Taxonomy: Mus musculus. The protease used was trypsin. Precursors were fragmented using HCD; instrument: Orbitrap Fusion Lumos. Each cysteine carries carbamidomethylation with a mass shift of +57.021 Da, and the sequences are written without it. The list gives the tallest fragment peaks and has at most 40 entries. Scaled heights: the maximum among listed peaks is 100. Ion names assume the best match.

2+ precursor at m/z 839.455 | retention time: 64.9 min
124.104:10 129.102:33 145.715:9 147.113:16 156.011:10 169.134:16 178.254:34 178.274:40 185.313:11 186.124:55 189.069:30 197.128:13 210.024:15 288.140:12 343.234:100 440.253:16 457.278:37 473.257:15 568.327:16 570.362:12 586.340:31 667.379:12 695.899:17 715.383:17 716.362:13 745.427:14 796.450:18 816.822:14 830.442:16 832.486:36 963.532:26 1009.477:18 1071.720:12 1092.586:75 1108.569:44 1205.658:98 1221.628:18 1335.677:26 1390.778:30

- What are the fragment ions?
  y_1 +K at 147.113, y_3 +PV at 343.234, y_4 +N at 457.278, y_5 +L at 570.362, y_7 +YV at 832.486, y_8 +M at 963.532, y_9 +E at 1092.586, y_10 +L at 1205.658, y_11++ +K at 667.379, y_12 +G at 1390.778, y_12++ at 695.899, y_13++ +V at 745.427, b_2 +MG at 189.069, b_3 +V at 288.140, b_5 +GK at 473.257, b_6 +L at 586.340, b_7 +E at 715.383, b_9 +MY at 1009.477, b_10 +V at 1108.569, b_11 +L at 1221.628, b_12 +N at 1335.677, y_1-H2O at 129.102, y_4-NH3 at 440.253, b_6-H2O at 568.327, prec-H2O++ at 830.442, int PV-CO at 169.134, int GK at 186.124, int PV at 197.128

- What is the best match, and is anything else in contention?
  1) MGVGKLEMYVLNPVK, 0.99

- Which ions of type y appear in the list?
  y1, y3, y4, y5, y7, y8, y9, y10, y11, y12 and y13.